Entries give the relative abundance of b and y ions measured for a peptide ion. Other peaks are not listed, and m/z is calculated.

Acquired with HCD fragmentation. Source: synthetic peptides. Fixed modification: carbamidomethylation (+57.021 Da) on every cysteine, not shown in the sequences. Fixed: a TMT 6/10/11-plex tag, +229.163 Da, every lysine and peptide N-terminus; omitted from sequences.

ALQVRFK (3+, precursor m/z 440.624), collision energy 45
#1 301.207 / 999 b1+
#2 340.226 / 10 y3++
#3 376.276 / 480 y1+
#4 399.263 / 30 b5++
#5 414.291 / 859 b2+
#6 453.790 / 20 y5++
#7 510.332 / 40 y6++
#8 523.344 / 470 y2+
#9 542.350 / 619 b3+
#10 641.418 / 130 b4+

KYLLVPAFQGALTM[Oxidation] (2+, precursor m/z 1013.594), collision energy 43
#1 166.053 / 563 y1+
#2 267.101 / 689 y2+
#3 380.185 / 70 y3+
#4 587.428 / 704 b1+
#5 622.413 / 338 b7++
#6 695.947 / 42 b8++
#7 750.491 / 647 b2+
#8 759.976 / 28 b9++
#9 788.487 / 28 b10++
#10 863.576 / 999 b3+
#11 976.660 / 943 b4+
#12 1075.728 / 507 b5+
#13 1243.818 / 42 b7+
#14 1390.886 / 14 b8+

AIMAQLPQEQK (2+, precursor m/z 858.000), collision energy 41
#1 301.207 / 999 b1+
#2 376.276 / 300 y1+
#3 414.291 / 799 b2+
#4 504.334 / 250 y2+
#5 545.332 / 669 b3+
#6 616.369 / 609 b4+
#7 633.377 / 400 y3+
#8 744.428 / 749 b5+
#9 761.435 / 70 y4+
#10 857.512 / 170 b6+
#11 858.488 / 689 y5+
#12 971.572 / 110 y6+
#13 1082.623 / 20 b8+
#14 1099.631 / 20 y7+
#15 1170.668 / 30 y8+
#16 1301.708 / 20 y9+

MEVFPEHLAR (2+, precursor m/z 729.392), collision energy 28
#1 175.119 / 679 y1+
#2 246.156 / 110 y2+
#3 359.240 / 70 y3+
#4 361.211 / 500 b1+
#5 490.253 / 739 b2+
#6 496.299 / 999 y4+
#7 550.276 / 609 b7++
#8 589.322 / 500 b3+
#9 606.818 / 390 b8++
#10 625.342 / 50 y5+
#11 642.336 / 240 b9++
#12 722.394 / 629 y6+
#13 736.390 / 759 b4+
#14 833.443 / 60 b5+
#15 869.463 / 380 y7+
#16 962.485 / 619 b6+
#17 968.531 / 350 y8+
#18 1097.574 / 320 y9+
#19 1099.544 / 160 b7+
#20 1212.628 / 90 b8+
#21 1283.666 / 190 b9+

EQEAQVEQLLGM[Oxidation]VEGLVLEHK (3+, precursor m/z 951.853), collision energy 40
#1 257.171 / 70 y2++
#2 321.692 / 20 y3++
#3 359.213 / 90 b1+
#4 376.276 / 400 y1+
#5 378.234 / 30 y4++
#6 427.768 / 20 y5++
#7 484.311 / 20 y6++
#8 487.271 / 110 b2+
#9 512.821 / 20 y7++
#10 513.335 / 539 y2+
#11 616.314 / 350 b3+
#12 642.377 / 250 y3+
#13 687.351 / 370 b4+
#14 755.461 / 310 y4+
#15 815.410 / 999 b5+
#16 854.530 / 170 y5+
#17 914.478 / 460 b6+
#18 967.614 / 40 y6+
#19 1024.635 / 160 y7+
#20 1043.521 / 400 b7+
#21 1153.678 / 110 y8+
#22 1171.579 / 350 b8+
#23 1239.641 / 10 b20++
#24 1252.746 / 60 y9+
#25 1284.663 / 130 b9+
#26 1397.747 / 50 b10+
#27 1454.769 / 30 b11+
#28 1456.803 / 20 y11+